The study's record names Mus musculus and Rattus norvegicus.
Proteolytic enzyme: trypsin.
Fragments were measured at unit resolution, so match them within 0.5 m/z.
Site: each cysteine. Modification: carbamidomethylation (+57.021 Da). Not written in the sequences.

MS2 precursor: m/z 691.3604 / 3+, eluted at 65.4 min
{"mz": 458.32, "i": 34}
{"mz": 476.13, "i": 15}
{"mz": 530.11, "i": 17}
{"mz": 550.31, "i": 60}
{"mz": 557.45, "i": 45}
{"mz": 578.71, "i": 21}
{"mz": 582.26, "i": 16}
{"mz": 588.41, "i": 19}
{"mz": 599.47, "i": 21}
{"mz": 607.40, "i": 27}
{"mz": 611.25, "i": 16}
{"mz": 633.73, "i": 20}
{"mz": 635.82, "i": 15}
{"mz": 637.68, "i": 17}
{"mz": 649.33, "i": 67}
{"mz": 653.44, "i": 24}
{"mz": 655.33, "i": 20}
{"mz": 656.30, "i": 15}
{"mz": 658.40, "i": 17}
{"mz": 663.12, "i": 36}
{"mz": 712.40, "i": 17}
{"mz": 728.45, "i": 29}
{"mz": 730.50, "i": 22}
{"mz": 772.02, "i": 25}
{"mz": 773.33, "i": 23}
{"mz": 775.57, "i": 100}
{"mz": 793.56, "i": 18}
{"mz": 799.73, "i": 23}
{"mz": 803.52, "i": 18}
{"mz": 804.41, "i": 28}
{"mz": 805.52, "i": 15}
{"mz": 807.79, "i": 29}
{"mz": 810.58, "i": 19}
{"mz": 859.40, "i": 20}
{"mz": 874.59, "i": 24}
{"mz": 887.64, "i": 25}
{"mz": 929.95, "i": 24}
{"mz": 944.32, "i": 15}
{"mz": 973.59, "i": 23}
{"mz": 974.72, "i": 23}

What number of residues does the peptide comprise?
It has 20 residues.

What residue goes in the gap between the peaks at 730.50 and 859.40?
Taking the difference yields 128.90, in agreement with glutamate (E), residue mass 129.04.

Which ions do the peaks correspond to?
| m/z | ion |
|---|---|
| 458.32 | y4 |
| 557.45 | y5 +V |
| 775.57 | y7 +SM |
| 874.59 | y8 +V |
| 550.31 | y10++ +PQ |
| 607.40 | y12++ +GG |
| 728.45 | y14++ +IE |
| 772.02 | y15++ +S |
| 530.11 | b5 |
| 730.50 | b7 +SI |
| 859.40 | b8 +E |
| 973.59 | b10 +GG |
| 649.33 | b13++ +PQV |
| 663.12 | y13-H2O++ |
| 712.40 | b7-H2O |
| 807.79 | y16++ or b16++ |

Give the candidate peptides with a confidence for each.
MQAQASIEGGPQVSMVGLLR 99%